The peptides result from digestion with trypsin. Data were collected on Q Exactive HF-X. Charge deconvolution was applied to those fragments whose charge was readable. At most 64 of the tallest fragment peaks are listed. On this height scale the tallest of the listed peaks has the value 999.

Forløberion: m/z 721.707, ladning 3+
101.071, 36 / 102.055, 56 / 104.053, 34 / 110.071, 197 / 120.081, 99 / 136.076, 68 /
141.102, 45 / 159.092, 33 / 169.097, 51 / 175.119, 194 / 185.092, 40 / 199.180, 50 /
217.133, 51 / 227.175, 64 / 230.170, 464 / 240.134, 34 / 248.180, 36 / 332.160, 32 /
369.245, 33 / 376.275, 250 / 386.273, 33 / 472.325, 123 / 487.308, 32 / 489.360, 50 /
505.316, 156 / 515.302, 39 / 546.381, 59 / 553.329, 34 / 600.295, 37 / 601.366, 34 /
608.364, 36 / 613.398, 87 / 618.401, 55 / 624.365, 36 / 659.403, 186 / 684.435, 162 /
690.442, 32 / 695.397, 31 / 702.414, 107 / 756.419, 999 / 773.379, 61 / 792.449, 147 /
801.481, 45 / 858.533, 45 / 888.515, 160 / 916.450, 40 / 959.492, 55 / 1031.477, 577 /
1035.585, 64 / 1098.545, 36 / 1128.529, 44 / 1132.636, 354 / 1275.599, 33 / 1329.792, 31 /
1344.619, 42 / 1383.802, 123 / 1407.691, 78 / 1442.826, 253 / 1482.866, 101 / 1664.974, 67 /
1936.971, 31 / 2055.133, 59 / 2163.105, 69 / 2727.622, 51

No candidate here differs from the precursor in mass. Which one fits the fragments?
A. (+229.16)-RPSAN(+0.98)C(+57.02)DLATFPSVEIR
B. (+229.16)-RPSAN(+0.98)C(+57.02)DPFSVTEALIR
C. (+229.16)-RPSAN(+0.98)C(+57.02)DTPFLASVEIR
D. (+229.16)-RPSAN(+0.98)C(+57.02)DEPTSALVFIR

Candidate B. Counting the matched b and y ions gives 7 for A, 15 for B, 7 for C and 7 for D.

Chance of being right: 95%
Identified fragments:
Imm-E	102.055
Imm-F	120.081
y1	175.119
internal PS	185.092
internal LI-CO	199.180
internal LI	227.175
whole tag	230.170
internal PFS	332.160
b1	386.273
y4	472.325
b3-NH3	553.329
y5	601.366
b4-NH3	624.365
y6	702.414
b5	756.419
y7	801.481
y8	888.515
b6	916.450
b7	1031.477
y9	1035.585
b8	1128.529
y10	1132.636
b9	1275.599
b10-H2O	1344.619
y12	1407.691
precursor	2163.105